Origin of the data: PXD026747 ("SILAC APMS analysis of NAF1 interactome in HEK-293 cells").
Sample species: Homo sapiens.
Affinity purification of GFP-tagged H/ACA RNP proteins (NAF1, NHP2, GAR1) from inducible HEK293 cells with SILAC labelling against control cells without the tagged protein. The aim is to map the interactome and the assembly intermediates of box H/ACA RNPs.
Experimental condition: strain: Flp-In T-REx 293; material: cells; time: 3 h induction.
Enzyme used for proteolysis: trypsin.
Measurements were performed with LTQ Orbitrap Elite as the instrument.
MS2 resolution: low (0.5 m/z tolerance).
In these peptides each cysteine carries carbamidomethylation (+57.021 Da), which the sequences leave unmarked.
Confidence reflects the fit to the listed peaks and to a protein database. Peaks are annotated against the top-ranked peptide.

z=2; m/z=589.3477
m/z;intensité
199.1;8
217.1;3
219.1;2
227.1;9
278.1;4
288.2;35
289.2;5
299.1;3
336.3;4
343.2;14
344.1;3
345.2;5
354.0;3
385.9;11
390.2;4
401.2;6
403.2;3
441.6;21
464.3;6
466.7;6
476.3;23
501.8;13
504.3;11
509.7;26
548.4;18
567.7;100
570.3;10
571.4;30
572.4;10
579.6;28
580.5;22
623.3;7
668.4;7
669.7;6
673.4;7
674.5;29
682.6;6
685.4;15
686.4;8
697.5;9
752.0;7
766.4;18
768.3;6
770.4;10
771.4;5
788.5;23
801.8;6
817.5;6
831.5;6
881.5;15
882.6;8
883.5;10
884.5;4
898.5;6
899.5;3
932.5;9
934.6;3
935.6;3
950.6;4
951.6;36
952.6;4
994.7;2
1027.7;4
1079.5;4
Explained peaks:
y(3): 336.3
y(4): 464.3
y(6): 674.5
y(7): 788.5
y(8): 951.6
b(2): 227.1
b(3): 390.2
b(4): 504.3
b(8): 899.5
b(9): 1027.7
y(8)-NH3: 934.6
b(6)-NH3: 697.5
b(8)-H2O: 881.5
a(4) or y(8)^2+: 476.3
y(8) iso1: 952.6
Interpretation: ILYNPLQGQK[+4.0251]
Confidence: confident, 99%
Mods: a SILAC label on K10; Monoisotopic mass: 1176.6805 Da; Protein match: CCN family member 1 (CCN1, O00622); Species: Homo sapiens